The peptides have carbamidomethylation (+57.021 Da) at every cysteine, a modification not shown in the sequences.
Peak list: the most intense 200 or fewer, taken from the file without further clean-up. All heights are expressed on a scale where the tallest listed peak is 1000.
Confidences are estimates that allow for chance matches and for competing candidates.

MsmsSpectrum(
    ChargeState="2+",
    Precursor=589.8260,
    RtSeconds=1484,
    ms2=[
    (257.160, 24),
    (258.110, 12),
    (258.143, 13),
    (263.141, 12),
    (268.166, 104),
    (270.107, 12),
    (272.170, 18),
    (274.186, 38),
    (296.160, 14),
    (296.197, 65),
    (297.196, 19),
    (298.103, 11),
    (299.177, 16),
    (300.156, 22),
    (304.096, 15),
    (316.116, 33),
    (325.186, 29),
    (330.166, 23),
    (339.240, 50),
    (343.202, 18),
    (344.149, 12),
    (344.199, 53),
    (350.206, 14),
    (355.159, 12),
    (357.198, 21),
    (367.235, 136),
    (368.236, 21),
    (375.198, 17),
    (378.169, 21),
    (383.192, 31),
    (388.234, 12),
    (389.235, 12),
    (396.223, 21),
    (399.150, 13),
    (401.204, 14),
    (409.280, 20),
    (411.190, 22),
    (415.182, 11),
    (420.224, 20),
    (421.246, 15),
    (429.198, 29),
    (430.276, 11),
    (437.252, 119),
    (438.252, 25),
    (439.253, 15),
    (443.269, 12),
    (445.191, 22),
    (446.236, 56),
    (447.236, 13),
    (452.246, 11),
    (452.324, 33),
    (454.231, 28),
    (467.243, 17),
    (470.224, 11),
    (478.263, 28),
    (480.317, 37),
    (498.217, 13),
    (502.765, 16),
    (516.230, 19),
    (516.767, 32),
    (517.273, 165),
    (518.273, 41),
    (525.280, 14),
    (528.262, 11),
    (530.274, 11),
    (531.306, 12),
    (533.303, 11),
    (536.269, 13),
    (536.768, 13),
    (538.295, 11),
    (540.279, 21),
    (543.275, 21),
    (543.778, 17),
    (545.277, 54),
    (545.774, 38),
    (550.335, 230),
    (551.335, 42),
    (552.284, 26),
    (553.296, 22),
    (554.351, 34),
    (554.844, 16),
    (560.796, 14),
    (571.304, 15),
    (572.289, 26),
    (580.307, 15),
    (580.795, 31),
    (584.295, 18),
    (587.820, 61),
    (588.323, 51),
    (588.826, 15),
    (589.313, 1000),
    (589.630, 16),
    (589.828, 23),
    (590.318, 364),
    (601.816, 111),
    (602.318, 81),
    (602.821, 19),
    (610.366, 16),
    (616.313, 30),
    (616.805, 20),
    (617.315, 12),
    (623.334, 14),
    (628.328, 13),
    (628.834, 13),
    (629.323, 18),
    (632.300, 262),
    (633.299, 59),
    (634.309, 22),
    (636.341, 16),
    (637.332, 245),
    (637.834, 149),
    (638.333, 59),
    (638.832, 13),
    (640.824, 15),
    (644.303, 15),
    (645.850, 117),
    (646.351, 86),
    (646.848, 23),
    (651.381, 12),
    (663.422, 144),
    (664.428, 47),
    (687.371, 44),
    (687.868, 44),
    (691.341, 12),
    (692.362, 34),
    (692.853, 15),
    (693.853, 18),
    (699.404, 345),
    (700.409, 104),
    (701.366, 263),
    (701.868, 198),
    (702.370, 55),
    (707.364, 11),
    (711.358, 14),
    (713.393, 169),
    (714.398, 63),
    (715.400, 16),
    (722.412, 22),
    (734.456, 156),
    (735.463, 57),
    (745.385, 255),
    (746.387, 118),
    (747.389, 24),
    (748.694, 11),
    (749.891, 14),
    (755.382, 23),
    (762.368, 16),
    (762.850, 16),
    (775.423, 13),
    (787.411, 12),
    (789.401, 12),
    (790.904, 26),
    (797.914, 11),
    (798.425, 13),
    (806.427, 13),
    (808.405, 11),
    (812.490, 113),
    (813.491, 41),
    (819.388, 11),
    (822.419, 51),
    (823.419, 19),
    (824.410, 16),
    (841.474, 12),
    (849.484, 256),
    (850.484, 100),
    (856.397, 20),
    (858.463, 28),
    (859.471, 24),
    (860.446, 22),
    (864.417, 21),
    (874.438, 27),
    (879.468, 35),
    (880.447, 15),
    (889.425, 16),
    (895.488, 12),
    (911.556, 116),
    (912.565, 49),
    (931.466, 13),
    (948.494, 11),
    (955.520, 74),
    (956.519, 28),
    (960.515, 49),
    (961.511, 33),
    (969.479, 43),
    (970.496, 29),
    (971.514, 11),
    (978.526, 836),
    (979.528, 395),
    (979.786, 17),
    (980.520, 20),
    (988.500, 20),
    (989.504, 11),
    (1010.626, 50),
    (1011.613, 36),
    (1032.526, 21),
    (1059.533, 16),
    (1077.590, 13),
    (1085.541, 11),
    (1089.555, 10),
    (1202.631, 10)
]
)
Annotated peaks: y2 +VR at 274.19 | y3 +Y at 437.25 | y4 +I at 550.34 | y5 +I at 663.42 | y6 +A at 734.46 | y7 +D at 849.48 | y8 +E at 978.53 | y9 +V at 1077.59 | b3 +TVE at 330.17 | b4 +D at 445.19 | b5 +A at 516.23 | y2-NH3 at 257.16 | y3-NH3 at 420.22 | y4-NH3 at 533.30 | y8-H2O at 960.52 | b5-H2O at 498.22 | p 2+ at 589.83 | internal EDA-H2O at 298.10 | internal DAI at 300.16 | internal EDA at 316.12 | internal VEDA at 415.18 | internal EDAI at 429.20 | y3 isotope at 438.25 | y3 2nd isotope at 439.25 | y4 isotope at 551.34 | y5 isotope at 664.43 | y6 isotope at 735.46 | y7 isotope at 850.48 | y8-H2O isotope at 961.51 | y8 isotope at 979.53
Candidate: TVEDAIIYVR
Confidence in the match: 0.99
PTMs: none
Chemical formula: C53H87N13O17
Precursor error: +2.7 ppm
Cleavages seen: 8 of 9
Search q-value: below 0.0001
Source protein: Type IV pilus assembly protein PilC (pilC, Q1D0A0)
Position in protein: 315-324
Taxon: Myxococcus xanthus
Precursor neutral mass: 1177.637 Da
Likely co-fragmented peptide: GLATAVSHHGTGLAQPLLDAAEAR, charge 4, m/z 589.81; its peaks: y3 at 375.20 | y4 at 446.24 | y5 at 517.27 | y6 at 632.30 | y7 at 745.39 | y8 at 858.46 | y9 at 955.52 | b11 at 1032.53 | b13 at 1202.63

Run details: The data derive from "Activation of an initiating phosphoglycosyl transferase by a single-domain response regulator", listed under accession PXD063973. Derived from Myxococcus xanthus DK 1622. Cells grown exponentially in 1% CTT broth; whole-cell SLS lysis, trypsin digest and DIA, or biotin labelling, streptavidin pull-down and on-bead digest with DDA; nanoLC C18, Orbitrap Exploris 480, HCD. Sample details: strain: DK1622 background; material: cells. The digesting enzyme was trypsin. MS2 spectra: HCD, acquired on Orbitrap Exploris 480.